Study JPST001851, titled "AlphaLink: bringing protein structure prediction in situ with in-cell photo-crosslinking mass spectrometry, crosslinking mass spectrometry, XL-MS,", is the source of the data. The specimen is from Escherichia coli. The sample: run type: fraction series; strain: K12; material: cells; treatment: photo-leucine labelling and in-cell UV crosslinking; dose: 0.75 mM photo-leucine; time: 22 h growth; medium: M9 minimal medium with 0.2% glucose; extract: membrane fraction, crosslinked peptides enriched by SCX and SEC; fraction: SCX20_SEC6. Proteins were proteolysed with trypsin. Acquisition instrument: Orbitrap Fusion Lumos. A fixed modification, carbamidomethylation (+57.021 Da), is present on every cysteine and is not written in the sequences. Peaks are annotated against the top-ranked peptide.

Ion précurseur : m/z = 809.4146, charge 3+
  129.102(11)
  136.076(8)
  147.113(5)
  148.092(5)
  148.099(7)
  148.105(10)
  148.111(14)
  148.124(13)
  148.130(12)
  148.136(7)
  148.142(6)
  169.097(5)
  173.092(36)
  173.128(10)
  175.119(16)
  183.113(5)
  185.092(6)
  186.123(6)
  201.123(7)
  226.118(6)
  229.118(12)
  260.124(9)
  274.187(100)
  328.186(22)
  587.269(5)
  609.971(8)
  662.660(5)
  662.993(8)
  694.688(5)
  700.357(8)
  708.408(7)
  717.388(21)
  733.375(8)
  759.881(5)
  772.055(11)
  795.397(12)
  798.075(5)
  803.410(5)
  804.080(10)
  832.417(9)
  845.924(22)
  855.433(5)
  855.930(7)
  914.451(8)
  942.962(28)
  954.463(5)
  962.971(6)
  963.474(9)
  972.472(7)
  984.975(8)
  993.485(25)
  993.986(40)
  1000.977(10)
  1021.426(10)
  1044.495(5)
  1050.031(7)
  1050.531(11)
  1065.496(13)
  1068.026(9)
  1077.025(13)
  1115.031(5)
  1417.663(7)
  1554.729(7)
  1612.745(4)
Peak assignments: 175.119 y1, 274.187 y2, 717.388 y7, 832.417 y8, 759.881 y14²⁺, 795.397 y15²⁺, 845.924 y16²⁺, 914.451 y17²⁺, 942.962 y18²⁺, 993.485 y19²⁺, 1050.031 y20²⁺, 733.375 y21³⁺, 229.118 b2, 328.186 b3, 855.433 b16²⁺, 962.971 b19²⁺, 1077.025 b21²⁺, 700.357 y7-NH3, 984.975 y19-NH3²⁺, 954.463 b19-NH3²⁺, 1068.026 b21-H2O²⁺, 201.123 a2, 803.410 p-H2O³⁺, 173.092 internal TA, 855.930 b16²⁺ iso1, 963.474 b19²⁺ iso1, 993.986 y19²⁺ iso1, 1050.531 y20²⁺ iso1
Rank 1: LDVLTGHTATNTRVDDGGTLDVR
Confidence: very high
Modifications: none
Explained intensity: 63%
Backbone bonds with an ion: 13 of 22
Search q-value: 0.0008
From protein: Antigen 43 (flu, P39180)
Residues: 349-371
Neutral mass: 2425.222 Da